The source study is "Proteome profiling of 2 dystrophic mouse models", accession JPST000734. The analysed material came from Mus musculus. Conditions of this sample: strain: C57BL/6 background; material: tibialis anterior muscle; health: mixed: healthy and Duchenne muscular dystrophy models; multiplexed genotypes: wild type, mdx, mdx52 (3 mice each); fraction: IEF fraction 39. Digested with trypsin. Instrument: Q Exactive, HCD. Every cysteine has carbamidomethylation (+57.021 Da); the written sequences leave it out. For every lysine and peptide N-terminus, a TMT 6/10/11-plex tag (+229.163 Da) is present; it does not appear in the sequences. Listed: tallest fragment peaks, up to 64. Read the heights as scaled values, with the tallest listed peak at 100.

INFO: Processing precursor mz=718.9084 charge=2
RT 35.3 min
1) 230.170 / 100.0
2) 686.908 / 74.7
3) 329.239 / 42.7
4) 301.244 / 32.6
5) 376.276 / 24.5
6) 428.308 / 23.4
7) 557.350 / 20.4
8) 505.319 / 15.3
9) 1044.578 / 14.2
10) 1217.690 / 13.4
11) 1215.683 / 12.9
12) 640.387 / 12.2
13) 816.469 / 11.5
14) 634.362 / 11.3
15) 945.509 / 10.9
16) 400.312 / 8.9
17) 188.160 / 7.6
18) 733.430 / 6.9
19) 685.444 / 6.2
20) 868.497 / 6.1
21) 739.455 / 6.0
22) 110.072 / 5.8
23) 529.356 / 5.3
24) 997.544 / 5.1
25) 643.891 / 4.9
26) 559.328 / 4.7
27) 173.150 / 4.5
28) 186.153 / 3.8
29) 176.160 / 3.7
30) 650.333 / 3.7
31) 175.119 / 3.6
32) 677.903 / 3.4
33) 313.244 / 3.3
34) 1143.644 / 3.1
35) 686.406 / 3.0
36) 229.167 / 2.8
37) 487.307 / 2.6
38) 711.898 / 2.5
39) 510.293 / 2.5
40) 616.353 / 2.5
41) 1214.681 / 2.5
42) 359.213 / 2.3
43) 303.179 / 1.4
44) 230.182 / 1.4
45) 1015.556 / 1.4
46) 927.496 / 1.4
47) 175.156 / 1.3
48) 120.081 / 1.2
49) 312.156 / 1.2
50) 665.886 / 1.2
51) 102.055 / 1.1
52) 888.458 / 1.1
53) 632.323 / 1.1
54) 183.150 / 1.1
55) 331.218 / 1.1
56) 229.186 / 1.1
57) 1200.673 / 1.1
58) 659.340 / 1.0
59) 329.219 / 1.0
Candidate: VVEM[Oxidation]VEEK (0.99)
Chemical formula: C57[13C]8H111N11[15N]2O20S
Calculated monoisotopic mass: 1435.7998 Da
Precursor mass error: +1.7 ppm
Share of listed intensity explained: 79%
Protein: La-related protein 1 (Larp1, Q6ZQ58)
Location: 441-448
Order not fixed by the main ion series: none
Fragment assignments:
1) 230.170 / 100.0 (cleaved tag)
2) 686.908 / 74.7 (precursor-CH4SO²⁺)
3) 329.239 / 42.7 (b(1))
4) 301.244 / 32.6 (a(1))
5) 376.276 / 24.5 (y(1))
6) 428.308 / 23.4 (b(2))
7) 557.350 / 20.4 (b(3))
8) 505.319 / 15.3 (y(2))
9) 1044.578 / 14.2 (y(7)-CH4SO)
10) 1217.690 / 13.4 (?)
11) 1215.683 / 12.9 (?)
12) 640.387 / 12.2 (b(4)-CH4SO)
13) 816.469 / 11.5 (y(5)-CH4SO)
14) 634.362 / 11.3 (y(3))
15) 945.509 / 10.9 (y(6)-CH4SO)
16) 400.312 / 8.9 (a(2))
17) 188.160 / 7.6 (?)
18) 733.430 / 6.9 (y(4))
19) 685.444 / 6.2 (?)
20) 868.497 / 6.1 (b(6)-CH4SO)
21) 739.455 / 6.0 (b(5)-CH4SO)
22) 110.072 / 5.8 (?)
23) 529.356 / 5.3 (a(3))
24) 997.544 / 5.1 (b(7)-CH4SO)
25) 643.891 / 4.9 (?)
26) 559.328 / 4.7 (?)
27) 173.150 / 4.5 (?)
28) 186.153 / 3.8 (?)
29) 176.160 / 3.7 (?)
30) 650.333 / 3.7 (?)
31) 175.119 / 3.6 (?)
32) 677.903 / 3.4 (?)
33) 313.244 / 3.3 (?)
34) 1143.644 / 3.1 (?)
35) 686.406 / 3.0 (?)
36) 229.167 / 2.8 (?)
37) 487.307 / 2.6 (y(2)-H2O)
38) 711.898 / 2.5 (?)
39) 510.293 / 2.5 (?)
40) 616.353 / 2.5 (y(3)-H2O)
41) 1214.681 / 2.5 (?)
42) 359.213 / 2.3 (?)
43) 303.179 / 1.4 (?)
44) 230.182 / 1.4 (?)
45) 1015.556 / 1.4 (?)
46) 927.496 / 1.4 (?)
47) 175.156 / 1.3 (?)
48) 120.081 / 1.2 (?)
49) 312.156 / 1.2 (?)
50) 665.886 / 1.2 (?)
51) 102.055 / 1.1 (imm. E)
52) 888.458 / 1.1 (?)
53) 632.323 / 1.1 (?)
54) 183.150 / 1.1 (?)
55) 331.218 / 1.1 (?)
56) 229.186 / 1.1 (?)
57) 1200.673 / 1.1 (?)
58) 659.340 / 1.0 (?)
59) 329.219 / 1.0 (?)